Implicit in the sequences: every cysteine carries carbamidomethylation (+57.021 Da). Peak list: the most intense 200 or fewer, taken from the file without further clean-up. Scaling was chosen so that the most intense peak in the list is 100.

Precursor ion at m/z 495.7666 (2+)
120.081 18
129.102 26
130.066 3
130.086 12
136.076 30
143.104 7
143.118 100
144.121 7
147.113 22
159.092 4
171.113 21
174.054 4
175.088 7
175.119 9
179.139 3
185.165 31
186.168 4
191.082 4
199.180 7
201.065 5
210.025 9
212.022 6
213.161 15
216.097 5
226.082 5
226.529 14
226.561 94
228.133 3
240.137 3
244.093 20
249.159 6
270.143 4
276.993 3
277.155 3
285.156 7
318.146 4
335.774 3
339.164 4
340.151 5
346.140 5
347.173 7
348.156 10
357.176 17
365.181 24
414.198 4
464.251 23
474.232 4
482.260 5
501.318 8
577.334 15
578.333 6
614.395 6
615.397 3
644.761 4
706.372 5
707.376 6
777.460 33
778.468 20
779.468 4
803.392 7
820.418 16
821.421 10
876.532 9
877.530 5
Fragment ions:
mz,ion
143.118,a2
129.102,y1-H2O
365.181,y2
464.251,y3
147.113,y1
171.113,b2
357.176,LNE internal
820.418,y6
577.334,y4
130.086,y1-NH3
348.156,y2-NH3
821.421,y6+i
347.173,y2-H2O
803.392,y6-NH3
285.156,b3
144.121,a2+i
578.333,y4+i
706.372,y5
414.198,b4
339.164,LNE-H2O internal
159.092,imm W
Possible peptides: {"GLNELVW(+31.99)K": "probable"}
Modified residues: dioxidation on W7
Chemical formula: C45H71N11O14
Precursor mass error: +0.5 ppm
Explained intensity: 44%
Cleavages seen: 6 of 7
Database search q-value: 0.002
Protein match: M18 family aminopeptidase (Ferpe_0782, H9UBK6)
Residues: 2-9

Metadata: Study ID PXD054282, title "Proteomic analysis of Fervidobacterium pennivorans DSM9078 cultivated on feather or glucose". The analysed material came from Fervidobacterium pennivorans DSM 9078. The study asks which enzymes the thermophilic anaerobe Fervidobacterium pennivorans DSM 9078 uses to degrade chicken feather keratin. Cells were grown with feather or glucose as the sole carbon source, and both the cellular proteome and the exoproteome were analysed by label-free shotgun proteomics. Sample conditions: strain: DSM 9078; genome: CP003260. Protein digestion was performed with trypsin. Recorded on Orbitrap Exploris 480.